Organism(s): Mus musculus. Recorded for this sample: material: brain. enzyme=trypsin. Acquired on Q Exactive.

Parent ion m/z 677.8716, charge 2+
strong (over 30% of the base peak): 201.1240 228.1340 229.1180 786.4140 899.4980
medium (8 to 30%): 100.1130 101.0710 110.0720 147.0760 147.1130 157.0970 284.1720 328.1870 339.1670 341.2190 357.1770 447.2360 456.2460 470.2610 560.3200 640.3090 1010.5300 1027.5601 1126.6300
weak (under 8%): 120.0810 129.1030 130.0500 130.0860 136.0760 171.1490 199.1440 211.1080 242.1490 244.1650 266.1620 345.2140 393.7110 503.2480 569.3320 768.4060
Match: VEVQLPELYHK
Assignment confidence: very strong, 99%
Modified residues: none; Chemical formula: C63H99N15O18; Error: -0.4 ppm; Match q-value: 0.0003; Species: Mus musculus; Precursor neutral mass: 1353.729 Da
Peak labels: 147.1130 = y1, 284.1720 = y2, 447.2360 = y3, 560.3200 = y4, 786.4140 = y6, 393.7110 = y6(2+), 899.4980 = y7, 1027.5601 = y8, 1126.6300 = y9, 229.1180 = b2, 328.1870 = b3, 456.2460 = b4, 569.3320 = b5, 129.1030 = y1-18, 130.0860 = y1-17, 266.1620 = y2-18, 768.4060 = y6-18, 1010.5300 = y8-17, 211.1080 = b2-18, 201.1240 = a2, 228.1340 = int(VQ), 242.1490 = int(QL), 339.1670 = int(EVQ-18), 341.2190 = int(VQL), 357.1770 = int(EVQ), 470.2610 = int(EVQL), 503.2480 = int(PELY), 640.3090 = int(PELYH), 101.0710 = Imm-Q, 110.0720 = Imm-H, 136.0760 = Imm-Y